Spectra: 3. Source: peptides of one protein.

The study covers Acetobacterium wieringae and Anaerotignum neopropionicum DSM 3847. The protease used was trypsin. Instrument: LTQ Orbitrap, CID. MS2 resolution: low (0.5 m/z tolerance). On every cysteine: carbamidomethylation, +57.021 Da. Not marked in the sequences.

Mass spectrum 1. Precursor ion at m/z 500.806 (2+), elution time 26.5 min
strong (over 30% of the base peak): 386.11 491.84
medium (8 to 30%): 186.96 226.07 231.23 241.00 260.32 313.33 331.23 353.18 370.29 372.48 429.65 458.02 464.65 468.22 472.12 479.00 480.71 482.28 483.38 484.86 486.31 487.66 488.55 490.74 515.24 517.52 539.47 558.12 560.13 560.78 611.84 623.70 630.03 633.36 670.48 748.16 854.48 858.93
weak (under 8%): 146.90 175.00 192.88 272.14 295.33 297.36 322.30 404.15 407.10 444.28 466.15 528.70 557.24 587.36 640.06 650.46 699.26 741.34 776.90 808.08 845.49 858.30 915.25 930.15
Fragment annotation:
260.32	y2
331.23	y3
444.28	y4
515.24	y5
272.14	b3
486.31	b5
557.24	b6
670.48	b7
741.34	b8
854.48	b9
313.33	y3-H2O
468.22	b5-H2O
491.84	prec-H2O++
Best hit: AAETLAIALK (confident, 99%)

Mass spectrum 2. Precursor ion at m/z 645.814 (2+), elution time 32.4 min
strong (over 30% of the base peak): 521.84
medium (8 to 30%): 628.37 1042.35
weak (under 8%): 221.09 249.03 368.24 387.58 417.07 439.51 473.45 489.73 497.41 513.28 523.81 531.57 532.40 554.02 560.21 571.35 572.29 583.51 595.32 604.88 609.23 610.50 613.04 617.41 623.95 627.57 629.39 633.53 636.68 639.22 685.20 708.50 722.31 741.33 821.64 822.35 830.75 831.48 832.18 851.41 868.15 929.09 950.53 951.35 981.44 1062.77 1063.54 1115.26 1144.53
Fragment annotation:
832.18	y6
1042.35	y8
521.84	y8++
249.03	b2
1144.53	b9
221.09	a2
636.68	prec-H2O++
Best hit: TFPIM(ox)NNFYK (confident, 99%)

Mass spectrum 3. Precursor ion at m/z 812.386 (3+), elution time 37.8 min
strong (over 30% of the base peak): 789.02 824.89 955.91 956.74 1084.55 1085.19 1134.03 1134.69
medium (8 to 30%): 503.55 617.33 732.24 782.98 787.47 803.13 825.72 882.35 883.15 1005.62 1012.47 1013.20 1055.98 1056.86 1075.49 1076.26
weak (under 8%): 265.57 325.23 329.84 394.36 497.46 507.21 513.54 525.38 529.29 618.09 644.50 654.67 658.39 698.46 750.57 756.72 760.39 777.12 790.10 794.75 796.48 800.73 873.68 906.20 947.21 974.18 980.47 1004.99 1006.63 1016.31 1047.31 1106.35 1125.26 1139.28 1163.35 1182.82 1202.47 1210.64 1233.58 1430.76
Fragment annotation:
529.29	y4
329.84	y5++
1005.62	y8
503.55	y8++
1233.58	y10
617.33	y10++
732.24	y12++
796.48	y13++
882.35	y15++
955.91	y16++
1012.47	y17++
1055.98	y18++
1084.55	y19++
1134.03	y20++
1182.82	y21++
789.02	y21+++
325.23	b4
525.38	b6
1202.47	b12
1430.76	b14
1075.49	y19-H2O++
782.98	y21-H2O+++
787.47	y6 or b8
824.89	y14++ or b16++
1006.63	y8 M+1
Best hit: APVGSIFDGENDLDAFEEPTRR (confident, 99%)

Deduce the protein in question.
FprA family A-type flavoprotein (fprA, A0A1F2PGH9, Acetobacterium wieringae).

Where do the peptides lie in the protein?
TFPIMNNFYK (107-116), APVGSIFDGENDLDAFEEPTRR (172-193), AAETLAIALK (266-275).

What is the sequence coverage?
They cover 11% of the protein, 42 of its 396 residues.